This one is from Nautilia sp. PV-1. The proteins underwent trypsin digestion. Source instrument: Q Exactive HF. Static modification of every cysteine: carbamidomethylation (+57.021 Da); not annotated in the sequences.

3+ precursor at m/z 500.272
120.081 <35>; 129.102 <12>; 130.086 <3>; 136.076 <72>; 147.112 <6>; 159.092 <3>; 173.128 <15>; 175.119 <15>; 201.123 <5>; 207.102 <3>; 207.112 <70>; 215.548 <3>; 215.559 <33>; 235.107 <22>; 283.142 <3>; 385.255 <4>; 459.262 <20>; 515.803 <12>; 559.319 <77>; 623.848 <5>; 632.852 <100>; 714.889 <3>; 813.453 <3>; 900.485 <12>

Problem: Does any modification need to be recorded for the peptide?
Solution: No, none.

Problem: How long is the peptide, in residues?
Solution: Its length is 13 residues.

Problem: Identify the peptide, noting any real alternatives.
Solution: AYFSISSTTRPIR - 0.99

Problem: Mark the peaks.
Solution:
* 120.081 = imm F
* 136.076 = imm Y
* 173.128 = internal SI-CO
* 175.119 = y(1)
* 201.123 = internal SI
* 207.112 = a(2)
* 235.107 = b(2)
* 385.255 = y(3)
* 459.262 = y(8)++
* 515.803 = y(9)++
* 559.319 = y(10)++
* 623.848 = y(11)-H2O++
* 632.852 = y(11)++
* 813.453 = y(7)-NH3
* 900.485 = y(8)-NH3